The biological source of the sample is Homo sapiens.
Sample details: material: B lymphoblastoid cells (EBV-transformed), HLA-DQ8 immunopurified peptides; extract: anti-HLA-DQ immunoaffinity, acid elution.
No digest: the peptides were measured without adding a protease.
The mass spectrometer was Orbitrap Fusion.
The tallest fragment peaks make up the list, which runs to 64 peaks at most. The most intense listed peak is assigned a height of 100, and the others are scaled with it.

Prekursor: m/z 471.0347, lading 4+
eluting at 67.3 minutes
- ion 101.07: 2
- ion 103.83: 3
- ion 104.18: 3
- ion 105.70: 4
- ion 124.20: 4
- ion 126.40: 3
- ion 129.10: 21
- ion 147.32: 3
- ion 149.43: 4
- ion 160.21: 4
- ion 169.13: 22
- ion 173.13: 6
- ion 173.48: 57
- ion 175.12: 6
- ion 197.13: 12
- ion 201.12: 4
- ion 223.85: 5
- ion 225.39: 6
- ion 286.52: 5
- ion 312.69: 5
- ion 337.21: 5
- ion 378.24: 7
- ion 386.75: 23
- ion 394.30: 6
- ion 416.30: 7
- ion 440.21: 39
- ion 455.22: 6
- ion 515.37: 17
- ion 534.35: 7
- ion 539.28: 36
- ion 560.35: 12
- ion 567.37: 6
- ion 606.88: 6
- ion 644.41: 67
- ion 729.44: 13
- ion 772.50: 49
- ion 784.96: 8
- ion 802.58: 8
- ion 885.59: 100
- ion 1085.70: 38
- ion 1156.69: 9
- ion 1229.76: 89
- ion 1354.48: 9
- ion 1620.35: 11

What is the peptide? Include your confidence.
VPVQDLGSTVIKEVLKR (confidence 99%)

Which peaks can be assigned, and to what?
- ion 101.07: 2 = imm(Q)
- ion 103.83: 3 = n/a
- ion 104.18: 3 = n/a
- ion 105.70: 4 = n/a
- ion 124.20: 4 = n/a
- ion 126.40: 3 = n/a
- ion 129.10: 21 = n/a
- ion 147.32: 3 = n/a
- ion 149.43: 4 = n/a
- ion 160.21: 4 = n/a
- ion 169.13: 22 = a2
- ion 173.13: 6 = internal TV-28
- ion 173.48: 57 = n/a
- ion 175.12: 6 = y1
- ion 197.13: 12 = b2
- ion 201.12: 4 = internal TV
- ion 223.85: 5 = n/a
- ion 225.39: 6 = n/a
- ion 286.52: 5 = n/a
- ion 312.69: 5 = n/a
- ion 337.21: 5 = n/a
- ion 378.24: 7 = y6-17^2
- ion 386.75: 23 = y6^2
- ion 394.30: 6 = n/a
- ion 416.30: 7 = y3
- ion 440.21: 39 = internal PVQD
- ion 455.22: 6 = n/a
- ion 515.37: 17 = y4
- ion 534.35: 7 = y9-18^2
- ion 539.28: 36 = b5
- ion 560.35: 12 = n/a
- ion 567.37: 6 = n/a
- ion 606.88: 6 = n/a
- ion 644.41: 67 = y5
- ion 729.44: 13 = y13^2
- ion 772.50: 49 = y6
- ion 784.96: 8 = n/a
- ion 802.58: 8 = n/a
- ion 885.59: 100 = y7
- ion 1085.70: 38 = y9
- ion 1156.69: 9 = n/a
- ion 1229.76: 89 = y11
- ion 1354.48: 9 = n/a
- ion 1620.35: 11 = n/a